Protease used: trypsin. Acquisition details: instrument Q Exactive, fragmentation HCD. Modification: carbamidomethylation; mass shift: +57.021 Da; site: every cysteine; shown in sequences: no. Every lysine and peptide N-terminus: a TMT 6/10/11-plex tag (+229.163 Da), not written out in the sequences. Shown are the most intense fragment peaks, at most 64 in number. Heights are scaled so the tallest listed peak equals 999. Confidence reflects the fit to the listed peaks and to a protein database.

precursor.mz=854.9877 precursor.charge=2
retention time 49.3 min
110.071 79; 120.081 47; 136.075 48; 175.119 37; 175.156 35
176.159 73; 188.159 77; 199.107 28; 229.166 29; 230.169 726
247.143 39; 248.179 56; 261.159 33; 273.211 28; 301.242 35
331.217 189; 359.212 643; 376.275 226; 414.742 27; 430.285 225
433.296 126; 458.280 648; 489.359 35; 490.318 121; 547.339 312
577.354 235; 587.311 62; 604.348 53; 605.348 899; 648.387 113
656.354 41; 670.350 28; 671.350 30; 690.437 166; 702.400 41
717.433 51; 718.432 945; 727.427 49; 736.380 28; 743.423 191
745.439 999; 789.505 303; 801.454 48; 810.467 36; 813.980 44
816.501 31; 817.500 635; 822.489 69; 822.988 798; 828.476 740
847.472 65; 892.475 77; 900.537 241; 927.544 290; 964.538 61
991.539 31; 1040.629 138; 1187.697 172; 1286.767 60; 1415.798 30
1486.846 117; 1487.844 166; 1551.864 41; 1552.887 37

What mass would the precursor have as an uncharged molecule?
1707.961 Da; that is (m/z − 1.00728) times 2.

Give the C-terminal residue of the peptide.
K = lysine.

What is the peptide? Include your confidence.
{"EVFLVM(ox)PTGGGK": "almost certain, 99%"}

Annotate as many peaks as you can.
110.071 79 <?>; 120.081 47 <F immonium>; 136.075 48 <?>; 175.119 37 <?>; 175.156 35 <?>
176.159 73 <?>; 188.159 77 <?>; 199.107 28 <internal-PT>; 229.166 29 <?>; 230.169 726 <intact tag>
247.143 39 <internal-VF>; 248.179 56 <?>; 261.159 33 <internal-FL>; 273.211 28 <?>; 301.242 35 <?>
331.217 189 <a1>; 359.212 643 <b1>; 376.275 226 <y1>; 414.742 27 <?>; 430.285 225 <a2>
433.296 126 <y2>; 458.280 648 <b2>; 489.359 35 <?>; 490.318 121 <y3>; 547.339 312 <y4>
577.354 235 <a3>; 587.311 62 <?>; 604.348 53 <?>; 605.348 899 <b3>; 648.387 113 <y5>
656.354 41 <?>; 670.350 28 <?>; 671.350 30 <?>; 690.437 166 <a4>; 702.400 41 <?>
717.433 51 <?>; 718.432 945 <b4>; 727.427 49 <y6-H2O>; 736.380 28 <?>; 743.423 191 <?>
745.439 999 <y6>; 789.505 303 <a5>; 801.454 48 <?>; 810.467 36 <?>; 813.980 44 <?>
816.501 31 <?>; 817.500 635 <b5>; 822.489 69 <?>; 822.988 798 <parent-CH4SO(2+)>; 828.476 740 <y7-CH4SO>
847.472 65 <?>; 892.475 77 <y7>; 900.537 241 <b6-CH4SO>; 927.544 290 <y8-CH4SO>; 964.538 61 <b6>
991.539 31 <y8>; 1040.629 138 <y9-CH4SO>; 1187.697 172 <y10-CH4SO>; 1286.767 60 <y11-CH4SO>; 1415.798 30 <?>
1486.846 117 <?>; 1487.844 166 <?>; 1551.864 41 <?>; 1552.887 37 <?>

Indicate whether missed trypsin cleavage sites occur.
None were missed.

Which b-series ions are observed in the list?
b1, b2, b3, b4, b5 and b6.